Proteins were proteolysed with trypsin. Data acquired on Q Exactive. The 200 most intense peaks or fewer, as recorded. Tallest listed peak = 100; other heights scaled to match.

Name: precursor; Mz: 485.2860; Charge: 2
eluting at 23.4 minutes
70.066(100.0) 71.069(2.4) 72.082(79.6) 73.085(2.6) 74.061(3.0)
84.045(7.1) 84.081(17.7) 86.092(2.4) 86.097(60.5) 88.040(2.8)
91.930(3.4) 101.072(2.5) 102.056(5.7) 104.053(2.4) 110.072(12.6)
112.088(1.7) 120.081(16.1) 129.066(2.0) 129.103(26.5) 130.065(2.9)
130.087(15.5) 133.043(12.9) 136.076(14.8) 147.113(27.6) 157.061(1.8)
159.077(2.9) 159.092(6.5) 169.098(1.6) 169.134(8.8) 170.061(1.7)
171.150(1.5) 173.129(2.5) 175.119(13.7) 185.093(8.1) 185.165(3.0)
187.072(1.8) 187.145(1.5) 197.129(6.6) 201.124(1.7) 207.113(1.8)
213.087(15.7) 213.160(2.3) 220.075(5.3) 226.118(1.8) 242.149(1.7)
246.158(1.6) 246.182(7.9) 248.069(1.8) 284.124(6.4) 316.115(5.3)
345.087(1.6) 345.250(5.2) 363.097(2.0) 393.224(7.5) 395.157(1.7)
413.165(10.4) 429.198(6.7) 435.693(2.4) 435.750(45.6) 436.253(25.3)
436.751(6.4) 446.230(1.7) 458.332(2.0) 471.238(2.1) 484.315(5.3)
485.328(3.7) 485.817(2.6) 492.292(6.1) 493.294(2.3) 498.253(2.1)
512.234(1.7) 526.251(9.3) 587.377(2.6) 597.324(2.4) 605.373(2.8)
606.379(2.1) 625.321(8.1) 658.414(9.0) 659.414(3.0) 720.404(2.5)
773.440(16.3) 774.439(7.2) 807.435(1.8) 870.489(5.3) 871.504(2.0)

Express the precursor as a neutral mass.
The calculation (m/z − 1.00728) × 2 returns 968.557 Da.

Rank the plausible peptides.
VPDAEIVVK
Assignment confidence: 0.99

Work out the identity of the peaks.
147.113 (y1) | 246.182 (y2) | 345.250 (y3) | 458.332 (y4) | 587.377 (y5) | 658.414 (y6) | 773.440 (y7) | 870.489 (y8) | 435.750 (y8++) | 197.129 (b2) | 512.234 (b5) | 625.321 (b6) | 129.103 (y1-H2O) | 130.087 (y1-NH3) | 169.134 (a2) | 597.324 (a6) | 159.077 (int DA-CO) | 185.093 (int PD-CO) | 185.165 (int IV-CO) | 187.072 (int DA) | 213.087 (int PD) | 213.160 (int IV) | 284.124 (int PDA) | 316.115 (int DAE) | 413.165 (int PDAE) | 429.198 (int DAEI) | 526.251 (int PDAEI) | 70.066 (immonium P) | 72.082 (immonium V) | 84.045 (immonium E-H2O) | 84.081 (immonium K-NH3) | 86.097 (immonium L/I) | 88.040 (immonium D) | 102.056 (immonium E) | 71.069 (immonium P isotope) | 73.085 (immonium V isotope) | 436.253 (y8++ isotope) | 436.751 (y8++ 2nd isotope) | 659.414 (y6 isotope) | 774.439 (y7 isotope)